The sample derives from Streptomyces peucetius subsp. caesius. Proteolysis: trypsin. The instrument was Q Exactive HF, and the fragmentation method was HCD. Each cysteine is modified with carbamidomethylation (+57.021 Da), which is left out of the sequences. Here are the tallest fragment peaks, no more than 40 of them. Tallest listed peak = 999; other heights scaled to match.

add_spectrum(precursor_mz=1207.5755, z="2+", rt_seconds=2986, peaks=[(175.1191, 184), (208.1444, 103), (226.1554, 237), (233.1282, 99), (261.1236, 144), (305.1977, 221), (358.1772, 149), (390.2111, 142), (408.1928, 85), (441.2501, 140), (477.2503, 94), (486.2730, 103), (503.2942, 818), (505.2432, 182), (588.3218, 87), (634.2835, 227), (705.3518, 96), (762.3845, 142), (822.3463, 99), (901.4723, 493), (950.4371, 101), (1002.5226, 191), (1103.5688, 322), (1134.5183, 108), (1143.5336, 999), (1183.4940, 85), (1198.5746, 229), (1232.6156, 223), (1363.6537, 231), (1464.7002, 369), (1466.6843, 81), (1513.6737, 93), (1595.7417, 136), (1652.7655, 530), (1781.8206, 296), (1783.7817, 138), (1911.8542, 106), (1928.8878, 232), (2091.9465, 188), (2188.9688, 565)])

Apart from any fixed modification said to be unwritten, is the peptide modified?
Yes. Reportable: oxidation on P14.

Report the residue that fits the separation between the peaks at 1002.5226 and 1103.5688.
It works out to 101.0462, which fits threonine (T) (residue mass 101.0477).

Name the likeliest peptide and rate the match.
{"KPPYFEGMTMETTP[+15.9949]VADISGAR": 0.99}

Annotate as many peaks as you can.
175.12 y1+, 390.21 y4+, 503.29 y5+, 901.47 y9+, 1002.52 y10+, 1103.57 y11+, 1232.62 y12+, 1363.65 y13+, 1464.70 y14+, 1595.74 y15+, 1652.77 y16+, 1781.82 y17+, 1928.89 y18+, 2091.95 y19+, 1143.53 y21++, 226.16 b2+, 486.27 b4+, 762.38 b6+, 950.44 b8+, 1513.67 b13+, 1911.85 b17+, 1134.52 y21-H2O++, 208.14 b2-H2O+, 305.20 b3-H2O+, 1198.57 prec-H2O++, 233.13 int(PY-CO), 261.12 int(PY), 358.18 int(PPY), 408.19 int(PYF), 505.24 int(PPYF)

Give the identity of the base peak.
m/z 1143.5336 = y21++; the last 21 residues (PPYFEGMTMETTPVADISGAR), charge 2+.

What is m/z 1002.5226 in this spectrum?
m/z 1002.5226, ion y10+, the last 10 residues (TPVADISGAR), charge 1+.

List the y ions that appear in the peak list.
y1, y4, y5, y9, y10, y11, y12, y13, y14, y15, y16, y17, y18, y19 and y21.